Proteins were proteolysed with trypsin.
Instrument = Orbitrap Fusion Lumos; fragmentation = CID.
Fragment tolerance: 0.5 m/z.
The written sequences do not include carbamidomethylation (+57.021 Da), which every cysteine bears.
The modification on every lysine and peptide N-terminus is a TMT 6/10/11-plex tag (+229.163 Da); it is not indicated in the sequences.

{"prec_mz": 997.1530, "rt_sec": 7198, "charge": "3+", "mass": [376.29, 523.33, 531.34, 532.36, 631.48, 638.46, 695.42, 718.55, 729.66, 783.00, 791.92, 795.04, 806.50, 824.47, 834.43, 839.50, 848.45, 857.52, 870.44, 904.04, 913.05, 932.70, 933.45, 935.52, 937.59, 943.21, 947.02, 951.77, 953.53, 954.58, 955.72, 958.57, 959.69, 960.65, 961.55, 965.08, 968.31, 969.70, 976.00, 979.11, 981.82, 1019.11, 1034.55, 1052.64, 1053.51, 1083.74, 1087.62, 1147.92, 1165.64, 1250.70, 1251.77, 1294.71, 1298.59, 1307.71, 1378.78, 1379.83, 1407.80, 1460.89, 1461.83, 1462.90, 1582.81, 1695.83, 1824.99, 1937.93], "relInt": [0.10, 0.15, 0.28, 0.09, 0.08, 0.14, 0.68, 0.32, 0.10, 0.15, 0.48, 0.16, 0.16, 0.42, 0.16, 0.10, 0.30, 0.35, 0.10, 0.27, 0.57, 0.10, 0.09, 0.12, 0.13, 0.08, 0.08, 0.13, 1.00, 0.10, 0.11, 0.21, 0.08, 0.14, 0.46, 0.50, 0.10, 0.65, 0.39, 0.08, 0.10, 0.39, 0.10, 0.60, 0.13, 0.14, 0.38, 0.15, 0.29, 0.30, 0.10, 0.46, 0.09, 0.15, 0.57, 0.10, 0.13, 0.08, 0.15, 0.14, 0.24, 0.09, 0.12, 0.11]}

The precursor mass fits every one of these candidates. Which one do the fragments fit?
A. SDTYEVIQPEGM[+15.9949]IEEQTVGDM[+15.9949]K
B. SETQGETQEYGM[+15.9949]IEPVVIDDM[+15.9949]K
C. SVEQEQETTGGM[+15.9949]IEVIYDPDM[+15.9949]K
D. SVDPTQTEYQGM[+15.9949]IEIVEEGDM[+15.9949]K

Answer: D
Ion matches (b and y): 8 for A, 5 for B, 3 for C and 24 for D.

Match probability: 99%
Peak annotations: 376.29 is y1, 523.33 is y2, 531.34 is b3, 532.36 is b3 isotope, 638.46 is y3, 695.42 is y4, 718.55 is b11++, 783.00 is b12-H2O++, 791.92 is b12++, 806.50 is y12++ or y5-H2O, 824.47 is y5, 839.50 is b6-H2O or b13-H2O++, 848.45 is b13++, 857.52 is b6, 870.44 is y13++, 904.04 is b14-H2O++, 913.05 is b14++, 935.52 is y6-H2O, 943.21 is y14-H2O++, 953.53 is y6, 954.58 is y6 isotope, 958.57 is b7, 959.69 is b7 isotope, 960.65 is b15-H2O++, 969.70 is b15++, 1019.11 is b16++, 1034.55 is y7-H2O, 1052.64 is y7, 1053.51 is y7 isotope, 1083.74 is b17++, 1087.62 is b8, 1147.92 is b18++, 1165.64 is y8, 1250.70 is b9, 1251.77 is b9 isotope, 1294.71 is y9, 1298.59 is b21-H2O++, 1307.71 is b21++, 1378.78 is b10, 1379.83 is b10 isotope, 1407.80 is y10, 1582.81 is b12, 1695.83 is b13, 1824.99 is b14, 1937.93 is b15